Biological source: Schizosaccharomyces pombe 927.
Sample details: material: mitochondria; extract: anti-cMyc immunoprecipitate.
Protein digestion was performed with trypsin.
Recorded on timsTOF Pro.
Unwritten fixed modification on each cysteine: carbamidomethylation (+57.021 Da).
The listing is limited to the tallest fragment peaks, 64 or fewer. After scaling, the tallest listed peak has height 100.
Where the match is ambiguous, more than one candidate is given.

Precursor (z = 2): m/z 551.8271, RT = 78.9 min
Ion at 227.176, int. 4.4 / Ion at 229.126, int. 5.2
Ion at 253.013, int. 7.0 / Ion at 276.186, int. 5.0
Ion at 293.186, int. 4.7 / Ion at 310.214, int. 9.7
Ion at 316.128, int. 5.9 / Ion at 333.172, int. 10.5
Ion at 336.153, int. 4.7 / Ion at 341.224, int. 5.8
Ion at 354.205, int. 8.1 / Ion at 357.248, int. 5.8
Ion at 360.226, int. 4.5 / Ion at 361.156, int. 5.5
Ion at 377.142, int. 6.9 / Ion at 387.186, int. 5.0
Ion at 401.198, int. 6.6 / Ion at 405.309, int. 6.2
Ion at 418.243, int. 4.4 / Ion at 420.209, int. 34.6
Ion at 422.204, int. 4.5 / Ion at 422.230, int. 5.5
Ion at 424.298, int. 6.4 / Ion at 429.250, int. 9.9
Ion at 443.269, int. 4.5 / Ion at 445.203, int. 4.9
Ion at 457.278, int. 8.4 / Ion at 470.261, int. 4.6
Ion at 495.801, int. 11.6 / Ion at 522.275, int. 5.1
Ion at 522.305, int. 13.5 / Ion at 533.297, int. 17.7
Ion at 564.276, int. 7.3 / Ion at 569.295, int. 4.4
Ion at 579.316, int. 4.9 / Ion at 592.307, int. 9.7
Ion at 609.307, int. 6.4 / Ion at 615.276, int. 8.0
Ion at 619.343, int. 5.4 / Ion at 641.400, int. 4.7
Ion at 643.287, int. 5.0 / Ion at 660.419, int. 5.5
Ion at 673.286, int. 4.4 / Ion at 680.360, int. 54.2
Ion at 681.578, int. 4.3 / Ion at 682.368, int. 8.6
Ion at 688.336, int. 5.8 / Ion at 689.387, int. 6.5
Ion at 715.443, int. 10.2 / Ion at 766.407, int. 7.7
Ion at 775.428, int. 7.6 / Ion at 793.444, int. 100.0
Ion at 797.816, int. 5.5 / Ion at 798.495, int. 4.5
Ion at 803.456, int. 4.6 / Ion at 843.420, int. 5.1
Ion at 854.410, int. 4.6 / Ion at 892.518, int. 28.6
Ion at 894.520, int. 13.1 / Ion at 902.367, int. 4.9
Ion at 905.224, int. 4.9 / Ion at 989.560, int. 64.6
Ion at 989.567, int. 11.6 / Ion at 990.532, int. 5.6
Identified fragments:
y(3) +GEK: 333.17
y(4) +S: 420.21
y(5) +L: 533.30
y(6) +F: 680.36
y(7) +L: 793.44
y(8) +V: 892.52
y(9) +P: 989.57
b(3) +LPV: 310.21
y(7)-H2O: 775.43
int. VLF: 360.23
int. LSGE: 387.19
int. PVLF: 457.28
ID: LPVLFLSGEK
Reliability: firm
Competing matches: nothing close
Formula: C53H87N11O14
Calculated monoisotopic mass: 1101.6434 Da
Mass error: -3.4 ppm
Bonds covered: 7 of 9
Source protein: Protein bem46 (bem46, P54069)
Residues: 232-241
Observed mass: 1101.640 Da
Stretches of unproven order: G8-K10